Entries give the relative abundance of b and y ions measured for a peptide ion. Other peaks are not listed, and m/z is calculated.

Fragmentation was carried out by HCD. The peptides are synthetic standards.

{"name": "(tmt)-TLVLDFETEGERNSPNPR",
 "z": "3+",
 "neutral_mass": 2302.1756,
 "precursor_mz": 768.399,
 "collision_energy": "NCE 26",
 "peaks": [[175.119,4,"y_1"],[272.172,9,"y_2"],[331.218,6,"b_1"],[420.725,25,"y_7 2+"],[444.302,7,"b_2"],[483.267,4,"y_4"],[513.757,36,"y_9 2+"],[543.370,6,"b_3"],[628.803,29,"y_11 2+"],[684.342,4,"y_6"],[766.858,100,"y_13 2+"],[771.481,52,"b_5"],[810.428,4,"b_12 2+"],[867.449,6,"b_13 2+"],[880.914,6,"y_15 2+"],[910.965,8,"b_14 2+"],[930.448,8,"y_16 2+"],[986.990,6,"y_17 2+"],[1016.513,15,"b_16 2+"],[1047.592,7,"b_7"],[1277.683,6,"b_9"]]}

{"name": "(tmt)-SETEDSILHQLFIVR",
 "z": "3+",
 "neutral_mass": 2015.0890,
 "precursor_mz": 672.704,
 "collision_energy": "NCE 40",
 "peaks": [[175.119,46,"y_1"],[274.187,9,"y_2"],[317.202,7,"b_1"],[387.271,10,"y_3"],[446.245,18,"b_2"],[456.774,14,"y_7 2+"],[513.316,2,"y_8 2+"],[534.340,21,"y_4"],[547.292,16,"b_3"],[621.314,4,"b_9 2+"],[647.424,46,"y_5"],[676.335,24,"b_4"],[685.344,11,"b_10 2+"],[741.885,4,"b_11 2+"],[775.482,73,"y_6"],[791.362,100,"b_5"],[878.394,100,"b_6"],[912.541,58,"y_7"],[991.478,37,"b_7"],[1025.625,22,"y_8"],[1104.562,24,"b_8"],[1138.709,3,"y_9"],[1225.742,2,"y_10"]]}

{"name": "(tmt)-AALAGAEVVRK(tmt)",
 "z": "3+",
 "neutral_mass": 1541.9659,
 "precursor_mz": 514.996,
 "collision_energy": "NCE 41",
 "peaks": [[301.207,55,"b_1"],[316.226,5,"y_3 2+"],[365.760,61,"y_4 2+"],[372.244,73,"b_2"],[376.276,89,"y_1"],[485.328,73,"b_3"],[494.311,11,"y_7 2+"],[529.830,23,"y_8 2+"],[556.366,52,"b_4"],[584.356,14,"b_10 2+"],[586.372,23,"y_9 2+"],[613.387,98,"b_5"],[621.890,57,"y_10 2+"],[684.424,84,"b_6"],[730.514,7,"y_4"],[813.467,100,"b_7"],[859.556,9,"y_5"],[912.535,18,"b_8"],[930.593,7,"y_6"],[987.615,34,"y_7"],[1058.652,36,"y_8"],[1171.736,11,"y_9"]]}

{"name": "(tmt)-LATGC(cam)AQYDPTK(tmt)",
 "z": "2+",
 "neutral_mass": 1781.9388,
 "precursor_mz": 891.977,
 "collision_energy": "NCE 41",
 "peaks": [[343.254,57,"b_1"],[376.276,47,"y_1"],[414.291,36,"b_2"],[477.323,13,"y_2"],[515.339,15,"b_3"],[572.361,13,"b_4"],[574.376,100,"y_3"],[689.403,6,"y_4"],[732.391,20,"b_5"],[803.428,11,"b_6"],[931.487,12,"b_7"],[1094.550,3,"b_8"],[1209.577,12,"b_9"]]}

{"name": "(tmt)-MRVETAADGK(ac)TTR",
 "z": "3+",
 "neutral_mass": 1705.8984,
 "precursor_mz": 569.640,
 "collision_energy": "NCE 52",
 "peaks": [[175.119,100,"y_1"],[259.160,39,"b_2 2+"],[276.167,24,"y_2"],[308.694,4,"b_3 2+"],[360.188,20,"y_6 2+"],[361.211,37,"b_1"],[373.215,23,"b_4 2+"],[377.214,25,"y_3"],[423.739,13,"b_5 2+"],[459.257,13,"b_6 2+"],[494.776,7,"b_7 2+"],[517.312,9,"b_2"],[547.320,5,"y_4"],[552.289,34,"b_8 2+"],[580.800,8,"b_9 2+"],[604.341,86,"y_5"],[719.368,18,"y_6"],[745.423,9,"b_4"],[790.405,11,"y_7"],[861.442,7,"y_8"],[917.508,5,"b_6"],[962.490,5,"y_9"],[988.545,5,"b_7"],[1103.572,9,"b_8"],[1160.593,5,"b_9"]]}

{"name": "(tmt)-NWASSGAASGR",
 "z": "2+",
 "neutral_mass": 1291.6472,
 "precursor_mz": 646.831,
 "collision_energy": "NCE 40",
 "peaks": [[175.119,52,"y_1"],[232.140,11,"y_2"],[319.172,13,"y_3"],[344.213,100,"b_1"],[390.210,9,"y_4"],[518.268,13,"y_6"],[530.292,33,"b_2"],[601.330,28,"b_3"],[605.300,13,"y_7"],[688.362,14,"b_4"],[692.332,25,"y_8"],[763.369,30,"y_9"],[775.394,8,"b_5"],[832.415,26,"b_6"],[903.452,20,"b_7"],[949.449,19,"y_10"],[974.489,7,"b_8"],[1061.521,3,"b_9"]]}

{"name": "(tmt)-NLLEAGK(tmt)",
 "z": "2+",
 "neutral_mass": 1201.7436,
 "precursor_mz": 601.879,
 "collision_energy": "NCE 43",
 "peaks": [[344.213,100,"b_1"],[376.276,17,"y_1"],[433.297,27,"y_2"],[457.297,48,"b_2"],[504.334,30,"y_3"],[570.381,22,"b_3"],[633.377,17,"y_4"],[699.424,21,"b_4"],[746.461,11,"y_5"],[770.461,6,"b_5"],[827.482,2,"b_6"],[859.545,5,"y_6"]]}

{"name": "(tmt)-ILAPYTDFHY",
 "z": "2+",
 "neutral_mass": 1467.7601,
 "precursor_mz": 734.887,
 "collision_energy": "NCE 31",
 "peaks": [[319.140,43,"y_2"],[343.254,15,"b_1"],[456.338,19,"b_2"],[466.208,16,"y_3"],[527.375,59,"b_3"],[581.235,3,"y_4"],[624.428,2,"b_4"],[644.350,22,"b_9 2+"],[682.283,4,"y_5"],[787.492,12,"b_5"],[888.539,6,"b_6"],[942.399,10,"y_7"],[1003.566,100,"b_7"],[1013.436,5,"y_8"],[1126.520,6,"y_9"],[1150.635,73,"b_8"]]}

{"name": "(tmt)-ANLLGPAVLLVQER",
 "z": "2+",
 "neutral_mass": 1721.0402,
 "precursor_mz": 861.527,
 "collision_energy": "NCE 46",
 "peaks": [[175.119,34,"y_1"],[301.207,42,"b_1"],[304.162,6,"y_2"],[415.250,100,"b_2"],[432.220,7,"y_3"],[528.334,53,"b_3"],[531.289,9,"y_4"],[641.418,36,"b_4"],[644.373,7,"y_5"],[698.440,61,"b_5"],[757.457,7,"y_6"],[795.493,3,"b_6"],[856.525,4,"y_7"],[866.530,39,"b_7"],[927.562,2,"y_8"],[965.598,17,"b_8"],[1024.615,10,"y_9"],[1078.682,5,"b_9"],[1081.636,21,"y_10"],[1191.766,1,"b_10"],[1194.720,11,"y_11"],[1307.805,4,"y_12"],[1421.848,4,"y_13"],[1547.936,1,"b_13"]]}